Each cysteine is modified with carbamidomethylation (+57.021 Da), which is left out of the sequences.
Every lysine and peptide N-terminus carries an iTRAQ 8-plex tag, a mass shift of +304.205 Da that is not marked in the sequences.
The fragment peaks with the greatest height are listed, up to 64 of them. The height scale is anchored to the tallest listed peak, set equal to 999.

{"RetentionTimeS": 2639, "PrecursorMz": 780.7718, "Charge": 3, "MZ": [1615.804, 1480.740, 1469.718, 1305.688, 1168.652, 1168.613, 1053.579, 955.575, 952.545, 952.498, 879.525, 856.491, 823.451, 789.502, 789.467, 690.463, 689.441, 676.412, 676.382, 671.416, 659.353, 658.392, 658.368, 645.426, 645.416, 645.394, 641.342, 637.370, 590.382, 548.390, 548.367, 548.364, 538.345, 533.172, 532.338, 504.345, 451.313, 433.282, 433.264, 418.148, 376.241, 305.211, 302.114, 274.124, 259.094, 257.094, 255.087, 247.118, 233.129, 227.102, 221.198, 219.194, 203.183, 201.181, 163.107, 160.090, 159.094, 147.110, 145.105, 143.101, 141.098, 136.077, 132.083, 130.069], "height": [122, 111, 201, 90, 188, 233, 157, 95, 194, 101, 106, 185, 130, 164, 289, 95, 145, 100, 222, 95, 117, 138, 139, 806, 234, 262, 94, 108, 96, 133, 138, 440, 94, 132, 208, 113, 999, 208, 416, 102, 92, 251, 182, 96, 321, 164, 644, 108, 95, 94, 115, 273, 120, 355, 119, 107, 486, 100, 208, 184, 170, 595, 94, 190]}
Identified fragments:
451.313: y1
548.367: y2
645.426: y3
433.264: b1
532.338: b2
676.382: b4
789.467: b5
952.545: b6
1053.579: b7
1168.613: b8
1469.718: b10
658.392: b4-H2O
659.353: b4-NH3
504.345: a2
136.077: immonium Y
159.094: immonium W
305.211: whole tag
First choice: QVGSLYTDWDLLPPK (near certain, 99%)
Modifications: only the fixed ones | Elemental formula: C95[13C]14H170N24[15N]2O30 | Monoisotopic mass: 2339.2987 Da | Error: -2.2 ppm | Share of listed intensity explained: 42% | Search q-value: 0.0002 | Neutral mass: 2339.294 Da

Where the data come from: Material from Arachis hypogaea was analysed. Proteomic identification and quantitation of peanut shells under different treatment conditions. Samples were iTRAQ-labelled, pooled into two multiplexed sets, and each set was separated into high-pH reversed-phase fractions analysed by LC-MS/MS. Recorded for this sample: run type: fraction series; material: shell; extract: high-pH reversed-phase peptide fraction; itraq channels: mixed treatment conditions. The proteins had been digested by trypsin. What were the spectra measured on? TripleTOF 5600.